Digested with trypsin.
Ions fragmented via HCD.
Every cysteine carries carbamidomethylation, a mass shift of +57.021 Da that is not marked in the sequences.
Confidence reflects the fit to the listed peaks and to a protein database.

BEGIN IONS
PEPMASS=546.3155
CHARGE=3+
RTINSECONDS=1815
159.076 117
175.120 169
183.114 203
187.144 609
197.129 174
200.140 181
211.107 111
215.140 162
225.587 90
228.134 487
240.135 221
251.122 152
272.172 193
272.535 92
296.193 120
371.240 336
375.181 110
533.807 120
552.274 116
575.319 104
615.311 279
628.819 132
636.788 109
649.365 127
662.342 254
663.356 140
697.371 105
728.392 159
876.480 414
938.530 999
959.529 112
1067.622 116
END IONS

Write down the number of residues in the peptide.
Residues: 14.

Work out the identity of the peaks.
175.120: y1+ | 272.172: y2+ | 371.240: y3+ | 615.311: y5+ | 728.392: y6+ | 938.530: y8+ | 228.134: b2+ | 211.107: b2-NH3+ | 200.140: a2+ | 187.144: int LT-CO | 197.129: int VP | 215.140: int LT

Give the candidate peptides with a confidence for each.
INLTEKPLIEDVPR - near certain

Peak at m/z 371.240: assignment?
m/z 371.240 represents y3+, namely the last 3 residues (VPR), charge 1+.

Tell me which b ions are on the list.
b2.

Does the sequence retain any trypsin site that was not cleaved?
No missed sites.